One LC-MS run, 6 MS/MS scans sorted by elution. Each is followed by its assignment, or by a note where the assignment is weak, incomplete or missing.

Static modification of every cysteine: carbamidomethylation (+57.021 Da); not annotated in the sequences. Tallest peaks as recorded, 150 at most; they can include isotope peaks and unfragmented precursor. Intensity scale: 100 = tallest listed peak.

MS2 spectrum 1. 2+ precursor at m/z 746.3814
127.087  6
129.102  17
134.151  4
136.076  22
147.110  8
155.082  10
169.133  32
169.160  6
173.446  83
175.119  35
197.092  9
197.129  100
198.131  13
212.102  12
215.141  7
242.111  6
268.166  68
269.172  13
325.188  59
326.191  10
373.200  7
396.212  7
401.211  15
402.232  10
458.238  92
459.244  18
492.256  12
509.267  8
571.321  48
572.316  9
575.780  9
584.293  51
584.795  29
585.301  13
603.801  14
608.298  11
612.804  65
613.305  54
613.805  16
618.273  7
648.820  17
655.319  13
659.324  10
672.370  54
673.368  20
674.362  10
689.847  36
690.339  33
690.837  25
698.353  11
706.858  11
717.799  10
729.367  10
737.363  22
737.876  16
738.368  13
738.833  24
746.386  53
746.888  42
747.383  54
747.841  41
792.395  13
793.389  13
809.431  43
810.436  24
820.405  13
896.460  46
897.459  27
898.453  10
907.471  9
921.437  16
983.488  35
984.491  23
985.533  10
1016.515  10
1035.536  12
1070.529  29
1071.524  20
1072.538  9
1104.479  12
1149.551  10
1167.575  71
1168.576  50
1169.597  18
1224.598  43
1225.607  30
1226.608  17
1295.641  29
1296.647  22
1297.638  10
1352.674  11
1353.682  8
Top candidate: [Delta:H(2)C(2)]-IGAGPSSSHTIGPER
Posterior probability: 85%
Mods: an acetaldehyde adduct on the N-terminus
Bond coverage: 13 of 14
Assigned peaks:
127.087 → int(GP-CO)
155.082 → int(GP)
169.133 → a2+
175.119 → y1+
197.129 → b2+
198.131 → b2+ isotope
215.141 → int(TI)
268.166 → b3+
269.172 → b3+ isotope
325.188 → b4+
326.191 → b4+ isotope
396.212 → y7-H2O++
401.211 → y3+
458.238 → y4+
459.244 → y4+ isotope
492.256 → y9++
509.267 → b6+
571.321 → y5+
575.780 → y11-NH3++
584.293 → y11++
584.795 → y11++ isotope
585.301 → y11++ 2nd isotope
603.801 → y12-H2O++
612.804 → y12++
613.305 → y12++ isotope
613.805 → y12++ 2nd isotope
659.324 → b14++
672.370 → y6+
673.368 → y6+ isotope
737.876 → precursor-NH3++
746.386 → precursor++
746.888 → precursor++ isotope
747.383 → precursor++ 2nd isotope
792.395 → y7-NH3+
809.431 → y7+
810.436 → y7+ isotope
820.405 → b9+
896.460 → y8+
897.459 → y8+ isotope
921.437 → b10+
983.488 → y9+
984.491 → y9+ isotope
1016.515 → b11-H2O+
1070.529 → y10+
1071.524 → y10+ isotope
1149.551 → y11-H2O+
1167.575 → y11+
1168.576 → y11+ isotope
1224.598 → y12+
1225.607 → y12+ isotope
1226.608 → y12+ 2nd isotope
1295.641 → y13+
1296.647 → y13+ isotope
1352.674 → y14+
1353.682 → y14+ isotope

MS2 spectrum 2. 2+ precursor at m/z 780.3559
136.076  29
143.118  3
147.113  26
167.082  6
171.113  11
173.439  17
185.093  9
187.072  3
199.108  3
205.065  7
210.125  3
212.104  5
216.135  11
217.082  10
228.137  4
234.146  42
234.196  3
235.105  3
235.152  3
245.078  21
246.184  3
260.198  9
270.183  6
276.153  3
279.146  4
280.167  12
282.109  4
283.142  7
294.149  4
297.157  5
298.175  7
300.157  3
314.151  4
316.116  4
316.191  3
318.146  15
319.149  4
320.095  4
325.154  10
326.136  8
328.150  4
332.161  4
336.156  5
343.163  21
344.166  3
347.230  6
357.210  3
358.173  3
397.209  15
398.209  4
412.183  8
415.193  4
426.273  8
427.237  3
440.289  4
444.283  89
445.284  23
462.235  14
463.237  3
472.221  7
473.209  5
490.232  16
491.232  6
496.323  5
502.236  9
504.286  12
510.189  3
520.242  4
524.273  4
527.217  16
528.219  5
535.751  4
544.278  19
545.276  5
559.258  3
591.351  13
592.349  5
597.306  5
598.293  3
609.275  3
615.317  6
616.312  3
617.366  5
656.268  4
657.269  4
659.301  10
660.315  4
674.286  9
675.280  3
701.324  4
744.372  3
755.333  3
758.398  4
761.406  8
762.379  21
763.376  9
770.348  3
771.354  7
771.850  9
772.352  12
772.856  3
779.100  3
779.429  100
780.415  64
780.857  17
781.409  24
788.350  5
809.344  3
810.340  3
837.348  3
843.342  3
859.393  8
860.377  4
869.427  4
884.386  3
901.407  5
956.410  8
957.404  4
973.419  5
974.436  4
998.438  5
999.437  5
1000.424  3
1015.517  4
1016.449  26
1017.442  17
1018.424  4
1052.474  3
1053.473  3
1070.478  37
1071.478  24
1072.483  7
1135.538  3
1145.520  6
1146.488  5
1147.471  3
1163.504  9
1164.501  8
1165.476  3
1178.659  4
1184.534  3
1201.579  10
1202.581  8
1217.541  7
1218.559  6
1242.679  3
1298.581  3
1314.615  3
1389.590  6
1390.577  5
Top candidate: [Acetyl]-KGDFPNAEDFYSK
Posterior probability: 90%
Mods: acetylation on the N-terminus
Bond coverage: 12 of 12
Assigned peaks:
136.076 → imm. Y
143.118 → a1+
147.113 → y1+
171.113 → b1+
210.125 → b2-H2O+
212.104 → int(PN)
216.135 → y2-H2O+
217.082 → int(ED-CO)
228.137 → b2+
234.146 → y2+
245.078 → int(ED)
283.142 → int(PNA)
316.116 → int(AED)
325.154 → b3-H2O+
326.136 → b3-NH3+
343.163 → b3+
344.166 → b3+ isotope
397.209 → y3+
398.209 → y3+ isotope
412.183 → int(PNAE)
462.235 → a4+
463.237 → a4+ isotope
472.221 → b4-H2O+
473.209 → b4-NH3+
490.232 → b4+
491.232 → b4+ isotope
535.751 → y9++
544.278 → y4+
545.276 → y4+ isotope
609.275 → y10++
659.301 → y5+
701.324 → b6+
744.372 → a7+
755.333 → b7-NH3+
770.348 → y6-H2O+
771.354 → precursor-H2O++
771.850 → precursor-NH3++
772.352 → b7+
788.350 → y6+
859.393 → y7+
884.386 → b8-NH3+
901.407 → b8+
956.410 → y8-NH3+
973.419 → y8+
998.438 → b9-H2O+
999.437 → b9-H2O+ isotope
1016.449 → b9+
1052.474 → y9-H2O+
1053.473 → y9-H2O+ isotope
1070.478 → y9+
1071.478 → y9+ isotope
1072.483 → y9+ 2nd isotope
1146.488 → b10-NH3+
1163.504 → b10+
1164.501 → b10+ isotope
1217.541 → y10+
1389.590 → y12+

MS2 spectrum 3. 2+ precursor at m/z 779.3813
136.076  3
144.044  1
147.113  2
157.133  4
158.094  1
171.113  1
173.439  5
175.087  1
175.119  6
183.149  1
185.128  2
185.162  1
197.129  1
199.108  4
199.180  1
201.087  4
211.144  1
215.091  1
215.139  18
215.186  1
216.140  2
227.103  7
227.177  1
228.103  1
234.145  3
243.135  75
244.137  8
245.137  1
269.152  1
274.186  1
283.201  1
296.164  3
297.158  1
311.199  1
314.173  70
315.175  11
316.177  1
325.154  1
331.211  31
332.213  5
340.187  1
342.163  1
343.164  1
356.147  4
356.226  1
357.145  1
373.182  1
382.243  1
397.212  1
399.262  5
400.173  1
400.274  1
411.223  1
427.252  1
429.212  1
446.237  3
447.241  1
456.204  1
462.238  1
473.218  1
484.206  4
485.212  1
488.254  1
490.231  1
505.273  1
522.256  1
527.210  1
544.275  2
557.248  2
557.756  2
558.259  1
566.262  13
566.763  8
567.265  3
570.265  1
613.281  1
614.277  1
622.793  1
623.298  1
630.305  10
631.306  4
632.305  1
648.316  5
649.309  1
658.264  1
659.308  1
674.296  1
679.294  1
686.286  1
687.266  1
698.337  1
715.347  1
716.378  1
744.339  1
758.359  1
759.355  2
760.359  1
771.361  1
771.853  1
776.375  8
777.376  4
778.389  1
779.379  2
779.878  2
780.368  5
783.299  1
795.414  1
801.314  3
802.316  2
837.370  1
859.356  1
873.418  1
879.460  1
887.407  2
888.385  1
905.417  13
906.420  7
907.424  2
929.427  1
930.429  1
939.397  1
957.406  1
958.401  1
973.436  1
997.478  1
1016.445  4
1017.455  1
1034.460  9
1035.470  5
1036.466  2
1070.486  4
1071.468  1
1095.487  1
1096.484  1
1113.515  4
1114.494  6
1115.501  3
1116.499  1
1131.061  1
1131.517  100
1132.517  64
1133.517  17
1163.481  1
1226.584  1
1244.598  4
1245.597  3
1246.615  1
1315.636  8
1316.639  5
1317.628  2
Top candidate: LEALPEEQW[Oxidation]DGVR
Posterior probability: 75%
Assigned peaks:
157.133 → int(AL-CO)
158.094 → y1-NH3+
175.119 → y1+
183.149 → int(LP-CO)
185.128 → int(AL)
199.108 → int(PE-CO)
201.087 → int(EA)
211.144 → int(LP)
215.139 → a2+
216.140 → a2+ isotope
227.103 → int(PE)
243.135 → b2+
244.137 → b2+ isotope
274.186 → y2+
296.164 → b3-H2O+
314.173 → b3+
315.175 → b3+ isotope
316.177 → b3+ 2nd isotope
331.211 → y3+
332.213 → y3+ isotope
340.187 → int(LPE)
356.147 → int(PEE)
399.262 → a4+
411.223 → int(EALP)
427.252 → b4+
429.212 → y4-NH3+
446.237 → y4+
447.241 → y4+ isotope
484.206 → int(PEEQ)
485.212 → int(PEEQ) isotope
557.248 → y9-H2O++
566.262 → y9++
566.763 → y9++ isotope
567.265 → y9++ 2nd isotope
622.793 → y10++
623.298 → y10++ isotope
630.305 → y5-H2O+
631.306 → y5-H2O+ isotope
632.305 → y5-H2O+ 2nd isotope
648.316 → y5+
649.309 → y11-H2O++
686.286 → int(PEEQW[Oxidation])
758.359 → y6-H2O+
759.355 → y6-NH3+
760.359 → y6-NH3+ isotope
776.375 → y6+
777.376 → y6+ isotope
801.314 → int(PEEQW[Oxidation]D)
802.316 → int(PEEQW[Oxidation]D) isotope
887.407 → y7-H2O+
888.385 → y7-NH3+
905.417 → y7+
906.420 → y7+ isotope
907.424 → y7+ 2nd isotope
1016.445 → y8-H2O+
1017.455 → y8-H2O+ isotope
1034.460 → y8+
1035.470 → y8+ isotope
1036.466 → y8+ 2nd isotope
1095.487 → b9-NH3+
1096.484 → b9-NH3+ isotope
1113.515 → y9-H2O+
1114.494 → y9-NH3+
1115.501 → y9-NH3+ isotope
1116.499 → y9-NH3+ 2nd isotope
1131.517 → y9+
1132.517 → y9+ isotope
1133.517 → y9+ 2nd isotope
1226.584 → y10-H2O+
1244.598 → y10+
1245.597 → y10+ isotope
1315.636 → y11+
1316.639 → y11+ isotope

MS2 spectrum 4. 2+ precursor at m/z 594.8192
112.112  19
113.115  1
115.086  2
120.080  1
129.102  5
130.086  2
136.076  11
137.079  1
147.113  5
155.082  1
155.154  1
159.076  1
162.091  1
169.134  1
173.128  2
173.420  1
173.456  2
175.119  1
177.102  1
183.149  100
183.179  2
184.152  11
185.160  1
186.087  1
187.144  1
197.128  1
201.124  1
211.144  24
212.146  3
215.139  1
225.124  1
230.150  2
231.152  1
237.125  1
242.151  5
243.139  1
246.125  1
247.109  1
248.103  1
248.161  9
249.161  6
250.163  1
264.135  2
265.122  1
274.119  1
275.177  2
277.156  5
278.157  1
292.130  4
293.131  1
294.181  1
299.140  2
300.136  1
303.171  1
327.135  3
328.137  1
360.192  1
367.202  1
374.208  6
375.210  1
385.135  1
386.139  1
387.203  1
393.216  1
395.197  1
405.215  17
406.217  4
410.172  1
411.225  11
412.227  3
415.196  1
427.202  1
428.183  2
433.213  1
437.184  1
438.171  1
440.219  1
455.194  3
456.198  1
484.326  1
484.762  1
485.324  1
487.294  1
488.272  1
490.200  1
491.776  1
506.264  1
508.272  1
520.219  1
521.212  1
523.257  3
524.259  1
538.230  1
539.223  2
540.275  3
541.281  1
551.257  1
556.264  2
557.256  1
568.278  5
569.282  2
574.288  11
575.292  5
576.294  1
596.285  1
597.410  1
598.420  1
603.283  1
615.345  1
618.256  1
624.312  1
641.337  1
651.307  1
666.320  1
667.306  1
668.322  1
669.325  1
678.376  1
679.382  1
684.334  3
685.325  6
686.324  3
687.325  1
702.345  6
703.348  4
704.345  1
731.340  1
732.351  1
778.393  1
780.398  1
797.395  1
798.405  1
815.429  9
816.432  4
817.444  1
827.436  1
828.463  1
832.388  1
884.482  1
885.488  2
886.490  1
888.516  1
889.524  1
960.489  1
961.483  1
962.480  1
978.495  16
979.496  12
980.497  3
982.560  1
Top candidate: [Delta:H(2)C(2)]-AIYLQYYTK
Posterior probability: 85%
Mods: an acetaldehyde adduct on the N-terminus
Bond coverage: 7 of 8
Assigned peaks:
129.102 → y1-H2O+
130.086 → y1-NH3+
136.076 → imm. Y
137.079 → imm. Y isotope
147.113 → y1+
183.149 → a2+
184.152 → a2+ isotope
211.144 → b2+
212.146 → b2+ isotope
230.150 → y2-H2O+
231.152 → y2-H2O+ isotope
242.151 → int(LQ)
248.161 → y2+
249.161 → int(IY-CO)
250.163 → int(IY-CO) isotope
264.135 → int(QY-CO)
277.156 → int(IY)
278.157 → int(IY) isotope
292.130 → int(QY)
293.131 → int(QY) isotope
299.140 → int(YY-CO)
327.135 → int(YY)
328.137 → int(YY) isotope
374.208 → b3+
375.210 → b3+ isotope
393.216 → y3-H2O+
405.215 → int(YLQ)
406.217 → int(YLQ) isotope
410.172 → int(YYT-H2O)
411.225 → y3+
412.227 → y3+ isotope
428.183 → int(YYT)
455.194 → int(QYY)
456.198 → int(QYY) isotope
487.294 → b4+
557.256 → y4-NH3+
568.278 → int(YLQY)
569.282 → int(YLQY) isotope
574.288 → y4+
575.292 → y4+ isotope
576.294 → y4+ 2nd isotope
684.334 → y5-H2O+
685.325 → y5-NH3+
686.324 → y5-NH3+ isotope
687.325 → y5-NH3+ 2nd isotope
702.345 → y5+
703.348 → y5+ isotope
815.429 → y6+
816.432 → y6+ isotope
960.489 → y7-H2O+
978.495 → y7+
979.496 → y7+ isotope
980.497 → y7+ 2nd isotope

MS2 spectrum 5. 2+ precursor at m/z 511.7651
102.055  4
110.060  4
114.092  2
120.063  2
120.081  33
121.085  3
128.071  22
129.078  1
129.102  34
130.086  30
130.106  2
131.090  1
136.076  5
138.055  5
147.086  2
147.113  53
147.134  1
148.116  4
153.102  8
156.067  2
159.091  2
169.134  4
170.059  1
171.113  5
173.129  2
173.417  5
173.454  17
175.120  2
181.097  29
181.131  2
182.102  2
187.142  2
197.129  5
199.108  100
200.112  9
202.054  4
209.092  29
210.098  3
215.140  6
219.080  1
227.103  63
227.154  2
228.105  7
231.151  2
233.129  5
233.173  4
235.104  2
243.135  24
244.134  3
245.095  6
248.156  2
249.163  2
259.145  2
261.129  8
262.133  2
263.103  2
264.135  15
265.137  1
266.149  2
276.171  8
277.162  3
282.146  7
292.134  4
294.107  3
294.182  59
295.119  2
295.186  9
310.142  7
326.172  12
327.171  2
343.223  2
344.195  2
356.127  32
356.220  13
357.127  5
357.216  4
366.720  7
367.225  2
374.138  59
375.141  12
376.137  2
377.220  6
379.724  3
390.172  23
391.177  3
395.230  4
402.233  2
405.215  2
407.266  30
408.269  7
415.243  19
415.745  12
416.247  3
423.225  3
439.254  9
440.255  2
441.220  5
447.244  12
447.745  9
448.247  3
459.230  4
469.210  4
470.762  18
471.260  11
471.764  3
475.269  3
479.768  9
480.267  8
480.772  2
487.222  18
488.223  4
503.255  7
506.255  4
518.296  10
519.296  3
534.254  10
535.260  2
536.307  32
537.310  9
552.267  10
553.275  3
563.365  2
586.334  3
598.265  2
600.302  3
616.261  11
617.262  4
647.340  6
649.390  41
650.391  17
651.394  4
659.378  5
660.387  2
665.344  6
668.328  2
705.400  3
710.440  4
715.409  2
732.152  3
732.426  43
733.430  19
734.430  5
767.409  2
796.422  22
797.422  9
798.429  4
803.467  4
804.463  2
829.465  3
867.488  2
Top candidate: [Delta:H(2)C(2)]-EAM[Oxidation]IELFK
Posterior probability: 30%
Other possibilities: [Delta:H(2)C(2)]-EAM[Oxidation]LELFK (prob. 30%); [Delta:H(2)C(2)]-EAM[Oxidation]IEIFK (prob. 30%)
Assigned peaks for the leading candidate:
102.055 → imm. E
120.081 → imm. F
121.085 → imm. F isotope
128.071 → a1+
129.102 → y1-H2O+
130.086 → y1-NH3+
130.106 → y1-H2O+ isotope
131.090 → y1-NH3+ isotope
147.113 → y1+
148.116 → y1+ isotope
156.067 → b1+
199.108 → a2+
200.112 → a2+ isotope
209.092 → b2-H2O+
210.098 → b2-H2O+ isotope
215.140 → int(IE-CO)
219.080 → int(AM[Oxidation])
227.103 → b2+
228.105 → b2+ isotope
243.135 → int(IE)
276.171 → y2-H2O+
294.182 → y2+
295.186 → y2+ isotope
310.142 → b3-CH4SO+
356.127 → b3-H2O+
356.220 → int(IEL)
357.127 → b3-H2O+ isotope
374.138 → b3+
375.141 → b3+ isotope
390.172 → int(M[Oxidation]IE)
391.177 → int(M[Oxidation]IE) isotope
407.266 → y3+
408.269 → y3+ isotope
423.225 → b4-CH4SO+
459.230 → a4+
469.210 → b4-H2O+
479.768 → precursor-CH4SO++
480.267 → precursor-CH4SO++ isotope
480.772 → precursor-CH4SO++ 2nd isotope
487.222 → b4+
488.223 → b4+ isotope
503.255 → precursor-NH3++
518.296 → y4-H2O+
519.296 → y4-H2O+ isotope
536.307 → y4+
537.310 → y4+ isotope
552.267 → b5-CH4SO+
553.275 → b5-CH4SO+ isotope
616.261 → b5+
617.262 → b5+ isotope
649.390 → y5+
650.391 → y5+ isotope
651.394 → y5+ 2nd isotope
732.426 → y6-CH4SO+
733.430 → y6-CH4SO+ isotope
734.430 → y6-CH4SO+ 2nd isotope
796.422 → y6+
797.422 → y6+ isotope
798.429 → y6+ 2nd isotope
803.467 → y7-CH4SO+

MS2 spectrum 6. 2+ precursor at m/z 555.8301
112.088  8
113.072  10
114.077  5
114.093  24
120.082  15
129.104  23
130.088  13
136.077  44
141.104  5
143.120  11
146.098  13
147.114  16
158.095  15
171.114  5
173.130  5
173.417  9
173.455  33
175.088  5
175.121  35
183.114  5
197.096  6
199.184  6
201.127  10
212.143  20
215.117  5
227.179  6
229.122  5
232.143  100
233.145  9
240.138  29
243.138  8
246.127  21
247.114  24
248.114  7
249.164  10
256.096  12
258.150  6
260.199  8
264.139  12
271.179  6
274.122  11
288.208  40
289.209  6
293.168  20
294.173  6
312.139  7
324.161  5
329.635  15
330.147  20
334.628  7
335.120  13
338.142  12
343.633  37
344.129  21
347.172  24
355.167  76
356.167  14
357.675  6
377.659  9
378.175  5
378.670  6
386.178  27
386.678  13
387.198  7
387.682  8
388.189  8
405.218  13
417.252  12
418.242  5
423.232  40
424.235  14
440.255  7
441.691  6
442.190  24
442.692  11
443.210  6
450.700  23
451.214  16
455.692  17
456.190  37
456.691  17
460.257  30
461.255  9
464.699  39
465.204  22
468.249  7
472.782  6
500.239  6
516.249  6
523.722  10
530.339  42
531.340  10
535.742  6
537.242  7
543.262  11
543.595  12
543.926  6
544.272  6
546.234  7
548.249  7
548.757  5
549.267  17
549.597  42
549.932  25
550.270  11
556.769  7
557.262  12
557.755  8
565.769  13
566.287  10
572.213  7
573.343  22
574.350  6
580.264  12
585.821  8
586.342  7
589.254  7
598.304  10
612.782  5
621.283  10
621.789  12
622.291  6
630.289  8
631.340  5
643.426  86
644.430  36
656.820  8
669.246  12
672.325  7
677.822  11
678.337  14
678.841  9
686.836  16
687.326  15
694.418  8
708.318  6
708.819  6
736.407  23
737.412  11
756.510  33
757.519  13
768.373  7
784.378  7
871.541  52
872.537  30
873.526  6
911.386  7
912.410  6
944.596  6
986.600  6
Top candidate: [Delta:H(2)C(2)]-VNDIILELR
Posterior probability: 85%
Mods: an acetaldehyde adduct on the N-terminus
Bond coverage: 7 of 8
Assigned peaks:
112.088 → imm. R-NH3
158.095 → y1-NH3+
175.121 → y1+
212.143 → a2+
240.138 → b2+
271.179 → y2-NH3+
288.208 → y2+
289.209 → y2+ isotope
338.142 → b3-NH3+
355.167 → b3+
356.167 → b3+ isotope
417.252 → y3+
440.255 → a4+
468.249 → b4+
530.339 → y4+
531.340 → y4+ isotope
643.426 → y5+
644.430 → y5+ isotope
694.418 → b6+
756.510 → y6+
757.519 → y6+ isotope
871.541 → y7+
872.537 → y7+ isotope

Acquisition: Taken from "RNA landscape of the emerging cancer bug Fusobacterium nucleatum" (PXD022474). This sample is of Fusobacterium nucleatum subsp. nucleatum ATCC 23726 origin. The study maps the RNA landscape of Fusobacterium nucleatum and tests the regulatory sRNA FoxI by proteomics. Total protein or outer membrane fractions were analysed from bacteria carrying an empty vector, a FoxI overexpression plasmid, or a plasmid expressing the mutant FoxI-3C, with a gel region of interest analysed. Sample conditions: strain: ATCC 23726. Digestion of the proteins employed trypsin. Acquired on Orbitrap Fusion with HCD.